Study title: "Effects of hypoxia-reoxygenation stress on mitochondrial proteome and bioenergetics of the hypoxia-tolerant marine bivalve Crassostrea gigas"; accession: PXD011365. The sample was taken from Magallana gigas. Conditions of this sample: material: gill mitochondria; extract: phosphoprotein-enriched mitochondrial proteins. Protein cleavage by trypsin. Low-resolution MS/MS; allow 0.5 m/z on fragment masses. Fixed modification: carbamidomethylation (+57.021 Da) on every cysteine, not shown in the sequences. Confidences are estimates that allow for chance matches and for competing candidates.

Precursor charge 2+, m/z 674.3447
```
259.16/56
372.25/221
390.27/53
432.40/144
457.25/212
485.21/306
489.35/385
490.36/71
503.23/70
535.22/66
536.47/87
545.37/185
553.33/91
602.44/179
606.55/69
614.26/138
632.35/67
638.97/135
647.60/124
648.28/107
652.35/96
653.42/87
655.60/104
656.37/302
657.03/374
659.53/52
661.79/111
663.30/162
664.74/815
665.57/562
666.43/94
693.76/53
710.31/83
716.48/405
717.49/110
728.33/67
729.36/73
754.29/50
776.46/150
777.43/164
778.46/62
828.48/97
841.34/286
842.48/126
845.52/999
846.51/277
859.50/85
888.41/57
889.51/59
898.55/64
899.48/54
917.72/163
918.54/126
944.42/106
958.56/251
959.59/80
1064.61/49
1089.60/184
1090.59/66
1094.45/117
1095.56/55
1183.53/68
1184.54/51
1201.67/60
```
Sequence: EEMIENLGTIAK 0.99
PTMs: none
Calculated mass: 1346.6752 Da
Mass error: -0.2 ppm
Cleavages seen: 7 of 11
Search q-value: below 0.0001
Residues whose order the peaks leave open: T9-K12
Matched peaks: b2 = 259.16, b3-H2O = 372.25, b3 = 390.27, y4 = 432.40, b4-H2O = 485.21, y5 = 489.35, y5 isotope = 490.36, b4 = 503.23, y10-H2O++ = 536.47, y10++ = 545.37, y6 = 602.44, b5-H2O = 614.26, b5 = 632.35, y7 = 716.48, y7 isotope = 717.49, b6-H2O = 728.33, b6-NH3 = 729.36, y8-NH3 = 828.48, b7-H2O = 841.34, b7-H2O isotope = 842.48, y8 = 845.52, y8 isotope = 846.51, b7 = 859.50, a8 = 888.41, b8-H2O = 898.55, y9 = 958.56, y9 isotope = 959.59, y10 = 1089.60, y10 isotope = 1090.59, b11-H2O = 1183.53